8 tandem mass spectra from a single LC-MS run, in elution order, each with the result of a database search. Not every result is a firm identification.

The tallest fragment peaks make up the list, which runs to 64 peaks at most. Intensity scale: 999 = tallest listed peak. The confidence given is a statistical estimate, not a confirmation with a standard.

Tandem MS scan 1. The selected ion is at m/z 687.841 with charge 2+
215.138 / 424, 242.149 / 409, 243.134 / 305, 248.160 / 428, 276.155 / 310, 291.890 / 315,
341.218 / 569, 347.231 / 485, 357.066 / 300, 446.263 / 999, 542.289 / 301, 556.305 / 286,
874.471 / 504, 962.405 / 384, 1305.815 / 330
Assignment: ELEEEQNKVEK
Assignment confidence: favoured, 70%
Could also be: none of these (outside chance, 30%)
Marked peaks: 874.471 = y7, 215.138 = a2, 276.155 = y2, 243.134 = b2

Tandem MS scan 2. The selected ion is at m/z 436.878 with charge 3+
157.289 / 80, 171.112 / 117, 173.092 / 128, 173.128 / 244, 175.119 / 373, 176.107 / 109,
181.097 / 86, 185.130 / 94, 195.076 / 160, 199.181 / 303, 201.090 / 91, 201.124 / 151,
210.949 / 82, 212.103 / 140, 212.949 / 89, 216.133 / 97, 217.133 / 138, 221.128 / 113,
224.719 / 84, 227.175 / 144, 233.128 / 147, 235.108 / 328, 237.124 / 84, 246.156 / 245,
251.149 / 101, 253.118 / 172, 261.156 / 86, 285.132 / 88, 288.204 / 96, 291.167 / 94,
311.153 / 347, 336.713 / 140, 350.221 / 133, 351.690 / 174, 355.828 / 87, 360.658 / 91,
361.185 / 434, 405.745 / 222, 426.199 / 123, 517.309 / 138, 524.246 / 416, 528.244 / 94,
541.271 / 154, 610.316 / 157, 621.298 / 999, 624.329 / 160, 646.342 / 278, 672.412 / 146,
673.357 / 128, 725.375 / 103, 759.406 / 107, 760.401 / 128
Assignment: EKGEPFPYGER
Assignment confidence: probable, 85%
Could also be: none of these (outside chance, 15%)
Explained intensity: 32%
From protein: Adenosylmethionine-8-amino-7-oxononanoate aminotransferase (bioA, O66557)
Marked peaks: 621.298 = y5, 361.185 = y3, 524.246 = y4, 175.119 = y1, 311.153 = y5 2+, 541.271 = b5, 426.199 = b4-H2O, 181.097 = y3 2+

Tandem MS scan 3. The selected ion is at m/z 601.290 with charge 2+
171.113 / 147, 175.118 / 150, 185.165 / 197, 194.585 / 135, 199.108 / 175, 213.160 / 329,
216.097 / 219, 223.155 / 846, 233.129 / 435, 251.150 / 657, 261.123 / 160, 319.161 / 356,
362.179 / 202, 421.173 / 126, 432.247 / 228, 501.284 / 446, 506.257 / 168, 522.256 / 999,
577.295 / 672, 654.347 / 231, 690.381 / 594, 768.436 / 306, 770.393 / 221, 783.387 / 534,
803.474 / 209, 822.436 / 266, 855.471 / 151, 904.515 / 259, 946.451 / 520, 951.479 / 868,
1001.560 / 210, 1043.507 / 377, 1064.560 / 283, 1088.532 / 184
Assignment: GTPYEYSSLGK
Assignment confidence: probable, 90%
Explained intensity: 25%
From protein: Processing protease (ymxG, O67945)
Marked peaks: 522.256 = y9 2+, 783.387 = y7, 946.451 = y8, 1043.507 = y9, 319.161 = y6-NH3 2+, 654.347 = y6
Probably co-isolated: HIEYQVLGDK/2 at m/z 601.31, with 251.150 = b2, 432.247 = y4, 822.436 = y7, 951.479 = y8, 1064.560 = y9

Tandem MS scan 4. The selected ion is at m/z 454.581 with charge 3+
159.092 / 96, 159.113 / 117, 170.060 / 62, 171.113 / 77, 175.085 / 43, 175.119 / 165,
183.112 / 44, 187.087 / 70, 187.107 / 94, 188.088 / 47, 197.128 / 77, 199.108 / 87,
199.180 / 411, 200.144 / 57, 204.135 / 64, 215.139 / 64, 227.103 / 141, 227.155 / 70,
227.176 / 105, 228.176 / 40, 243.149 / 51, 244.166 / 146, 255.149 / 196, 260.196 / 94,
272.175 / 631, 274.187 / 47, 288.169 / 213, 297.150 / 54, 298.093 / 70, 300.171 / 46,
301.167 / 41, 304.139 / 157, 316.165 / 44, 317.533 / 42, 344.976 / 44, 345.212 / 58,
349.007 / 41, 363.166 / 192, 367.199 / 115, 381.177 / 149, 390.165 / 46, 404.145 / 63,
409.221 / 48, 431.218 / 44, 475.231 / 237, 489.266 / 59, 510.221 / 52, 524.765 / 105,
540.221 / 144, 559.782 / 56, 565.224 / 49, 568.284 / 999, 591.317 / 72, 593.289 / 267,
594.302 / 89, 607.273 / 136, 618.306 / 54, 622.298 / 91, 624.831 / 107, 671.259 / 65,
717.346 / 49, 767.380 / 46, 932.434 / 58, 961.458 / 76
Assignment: LISVFGAGGNRDR
Assignment confidence: probable, 85%
Could also be: none of these (outside chance, 15%)
Explained intensity: 31%
From protein: UDP-N-acetylmuramoyl-L-alanyl-D-glutamate--2,6-diaminopimelate ligase (murE, O67631)
Marked peaks: 568.284 = y11 2+, 199.180 = a2, 475.231 = y9 2+, 175.119 = y1, 624.831 = y12 2+, 524.765 = y10 2+, 227.176 = b2, 594.302 = b12 2+, 932.434 = y9-NH3

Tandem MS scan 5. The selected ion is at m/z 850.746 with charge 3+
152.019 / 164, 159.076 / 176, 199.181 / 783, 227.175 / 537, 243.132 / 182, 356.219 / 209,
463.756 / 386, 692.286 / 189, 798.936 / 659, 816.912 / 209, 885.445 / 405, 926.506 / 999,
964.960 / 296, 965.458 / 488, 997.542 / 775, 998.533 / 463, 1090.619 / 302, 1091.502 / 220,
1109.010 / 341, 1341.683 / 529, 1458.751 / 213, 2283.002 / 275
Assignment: no confident match

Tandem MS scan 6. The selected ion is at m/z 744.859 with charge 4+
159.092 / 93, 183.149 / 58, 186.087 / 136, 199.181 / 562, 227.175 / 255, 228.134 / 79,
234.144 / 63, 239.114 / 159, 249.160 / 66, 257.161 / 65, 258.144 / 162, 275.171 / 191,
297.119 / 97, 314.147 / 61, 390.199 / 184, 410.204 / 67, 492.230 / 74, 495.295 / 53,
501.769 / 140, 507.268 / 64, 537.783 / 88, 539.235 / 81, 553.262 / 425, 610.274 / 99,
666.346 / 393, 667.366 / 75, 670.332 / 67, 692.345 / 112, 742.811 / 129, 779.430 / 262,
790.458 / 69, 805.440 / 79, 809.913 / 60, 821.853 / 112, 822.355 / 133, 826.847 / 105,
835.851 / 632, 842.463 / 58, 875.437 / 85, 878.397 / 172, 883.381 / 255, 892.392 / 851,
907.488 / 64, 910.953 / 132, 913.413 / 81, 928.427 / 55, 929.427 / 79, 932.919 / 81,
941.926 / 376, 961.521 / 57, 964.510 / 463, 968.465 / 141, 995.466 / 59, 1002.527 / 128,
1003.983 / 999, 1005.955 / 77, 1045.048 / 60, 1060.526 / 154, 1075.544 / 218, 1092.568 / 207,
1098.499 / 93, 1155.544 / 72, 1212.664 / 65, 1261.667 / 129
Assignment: no peptide assigned

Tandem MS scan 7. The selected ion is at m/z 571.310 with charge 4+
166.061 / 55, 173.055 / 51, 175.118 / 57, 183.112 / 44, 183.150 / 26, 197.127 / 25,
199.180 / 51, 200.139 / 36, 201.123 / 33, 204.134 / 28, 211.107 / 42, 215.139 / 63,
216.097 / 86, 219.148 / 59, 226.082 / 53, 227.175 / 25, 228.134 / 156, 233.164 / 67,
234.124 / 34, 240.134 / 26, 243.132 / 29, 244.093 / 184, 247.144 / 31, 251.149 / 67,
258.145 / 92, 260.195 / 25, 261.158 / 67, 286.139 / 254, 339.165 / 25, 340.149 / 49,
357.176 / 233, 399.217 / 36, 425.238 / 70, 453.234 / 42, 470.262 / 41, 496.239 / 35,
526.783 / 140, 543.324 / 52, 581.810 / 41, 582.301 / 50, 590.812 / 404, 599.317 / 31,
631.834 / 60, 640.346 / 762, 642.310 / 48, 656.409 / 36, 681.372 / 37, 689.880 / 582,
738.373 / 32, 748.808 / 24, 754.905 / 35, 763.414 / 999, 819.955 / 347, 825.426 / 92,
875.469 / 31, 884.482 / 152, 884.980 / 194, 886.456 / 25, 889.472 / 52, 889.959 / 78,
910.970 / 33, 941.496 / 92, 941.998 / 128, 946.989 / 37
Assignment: unassigned

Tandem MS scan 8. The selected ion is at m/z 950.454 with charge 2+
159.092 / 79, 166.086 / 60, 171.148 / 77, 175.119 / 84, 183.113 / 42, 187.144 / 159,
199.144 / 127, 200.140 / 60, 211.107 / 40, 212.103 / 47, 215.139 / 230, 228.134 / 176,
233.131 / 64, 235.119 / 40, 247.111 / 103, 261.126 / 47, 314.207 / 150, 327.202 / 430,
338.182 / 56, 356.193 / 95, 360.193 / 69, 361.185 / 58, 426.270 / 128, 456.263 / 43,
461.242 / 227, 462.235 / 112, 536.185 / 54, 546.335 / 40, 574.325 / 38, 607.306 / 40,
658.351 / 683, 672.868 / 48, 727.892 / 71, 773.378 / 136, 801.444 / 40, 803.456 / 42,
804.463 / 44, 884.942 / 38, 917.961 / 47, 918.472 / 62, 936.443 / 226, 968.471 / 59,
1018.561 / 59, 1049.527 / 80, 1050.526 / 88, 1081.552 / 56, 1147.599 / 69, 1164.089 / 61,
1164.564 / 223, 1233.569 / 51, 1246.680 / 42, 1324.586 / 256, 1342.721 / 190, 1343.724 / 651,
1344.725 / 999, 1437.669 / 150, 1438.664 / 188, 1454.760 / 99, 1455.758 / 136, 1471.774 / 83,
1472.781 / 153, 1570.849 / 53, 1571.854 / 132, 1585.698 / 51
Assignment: unassigned
Several fragments fit a peptide of similar m/z: TLVM(+15.99)IC(+57.02)DIYDPVTGER/2 at m/z 949.45, with 175.119 = y1, 215.139 = b2, 314.207 = b3, 361.185 = y3, 461.242 = b4, 574.325 = b5, 658.351 = y6, 773.378 = y7, 936.443 = y8, 1049.527 = y9, 1324.586 = y11, 1437.669 = y12

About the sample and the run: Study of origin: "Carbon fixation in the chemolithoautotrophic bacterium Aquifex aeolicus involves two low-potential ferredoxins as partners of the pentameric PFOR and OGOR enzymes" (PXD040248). Sample from Aquifex aeolicus. Conditions of this sample: strain: VF5; material: cells; medium: SME mineral medium with H2/CO2 and thiosulfate; time: late exponential phase; extract: soluble fraction. The proteins underwent trypsin digestion. Fragment spectra were generated by HCD and measured on Q Exactive.